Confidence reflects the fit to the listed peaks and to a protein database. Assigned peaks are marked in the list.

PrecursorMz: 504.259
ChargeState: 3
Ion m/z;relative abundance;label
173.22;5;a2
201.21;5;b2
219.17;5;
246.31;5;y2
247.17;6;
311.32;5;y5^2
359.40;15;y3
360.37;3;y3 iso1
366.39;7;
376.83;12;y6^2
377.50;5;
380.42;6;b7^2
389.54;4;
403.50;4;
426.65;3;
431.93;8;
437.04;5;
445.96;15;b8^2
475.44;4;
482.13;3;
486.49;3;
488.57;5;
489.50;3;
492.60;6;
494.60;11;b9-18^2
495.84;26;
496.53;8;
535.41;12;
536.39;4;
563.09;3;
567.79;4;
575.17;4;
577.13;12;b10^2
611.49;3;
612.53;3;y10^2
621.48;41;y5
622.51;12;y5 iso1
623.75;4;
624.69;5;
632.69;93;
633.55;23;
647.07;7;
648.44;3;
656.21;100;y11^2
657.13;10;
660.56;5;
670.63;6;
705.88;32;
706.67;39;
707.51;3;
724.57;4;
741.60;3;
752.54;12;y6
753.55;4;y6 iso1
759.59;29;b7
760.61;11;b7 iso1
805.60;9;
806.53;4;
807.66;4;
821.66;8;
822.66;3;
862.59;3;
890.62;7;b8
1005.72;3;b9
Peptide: SLSKDEVMDFIAR
Estimated confidence: 0.99
Mods: none; Formula: C65H107N17O22S; Calculated mass: 1509.7497 Da; Intensity explained: 44%; Bond coverage: 7 of 12; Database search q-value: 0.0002

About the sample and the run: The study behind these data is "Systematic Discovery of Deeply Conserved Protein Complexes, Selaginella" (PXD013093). Organism of origin: Selaginella moellendorffii. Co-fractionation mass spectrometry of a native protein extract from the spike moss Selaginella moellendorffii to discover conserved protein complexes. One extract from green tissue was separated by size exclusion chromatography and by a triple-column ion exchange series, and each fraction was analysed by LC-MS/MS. Recorded for this sample: run type: fraction series; material: green tissue; extract: native protein extract, size exclusion chromatography; fraction: SEC fraction 23. The enzyme used for digestion was trypsin. The spectra were recorded on Orbitrap Fusion Lumos. Fragment m/z values are accurate only to about 0.5.